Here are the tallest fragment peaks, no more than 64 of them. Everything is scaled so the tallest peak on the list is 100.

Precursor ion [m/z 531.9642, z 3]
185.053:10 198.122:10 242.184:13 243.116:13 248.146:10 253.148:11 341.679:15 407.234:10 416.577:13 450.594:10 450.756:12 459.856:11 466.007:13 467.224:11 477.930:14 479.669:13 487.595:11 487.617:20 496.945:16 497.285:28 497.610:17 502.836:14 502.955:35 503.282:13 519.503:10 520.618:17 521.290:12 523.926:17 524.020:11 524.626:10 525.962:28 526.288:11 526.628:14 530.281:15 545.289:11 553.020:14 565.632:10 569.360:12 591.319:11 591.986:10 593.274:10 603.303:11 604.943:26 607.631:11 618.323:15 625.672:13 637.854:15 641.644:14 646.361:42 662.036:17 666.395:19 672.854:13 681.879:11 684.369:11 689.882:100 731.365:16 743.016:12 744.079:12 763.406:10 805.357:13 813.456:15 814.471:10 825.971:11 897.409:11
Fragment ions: y5 = 666.395, y6 = 813.456, y6²⁺ = 407.234, y8²⁺ = 521.290, y10²⁺ = 646.361, y11²⁺ = 689.882, y12³⁺ = 502.955, b6²⁺ = 341.679, y10-NH3²⁺ = 637.854, b2-H2O = 198.122, b7-H2O = 763.406, precursor-H2O³⁺ = 525.962, precursor-NH3³⁺ = 526.288, internal SHIE = 467.224, precursor-NH3³⁺ isotope = 526.628
Proposed sequence: SKSHIEVFKRYLS - 0.99
Calculated mass: 1592.8675 Da
Error: +2.1 ppm
Bonds covered: 7 of 12
From protein: Alpha-N-acetylgalactosaminidase (Naga, Q9QWR8)
Protein positions: 320-332
Organism: Mus musculus
Residues the ladder does not order: H4-I5, K9-S13

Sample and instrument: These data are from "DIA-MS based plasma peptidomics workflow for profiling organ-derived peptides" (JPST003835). In terms of species, the sample is from Mus musculus. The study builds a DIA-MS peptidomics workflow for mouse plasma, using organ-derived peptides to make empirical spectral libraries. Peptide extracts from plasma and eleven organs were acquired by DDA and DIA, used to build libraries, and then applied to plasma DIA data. The sample: material: cerebellum; extract: endogenous peptide extract. Protease: none. The data come from timsTOF HT.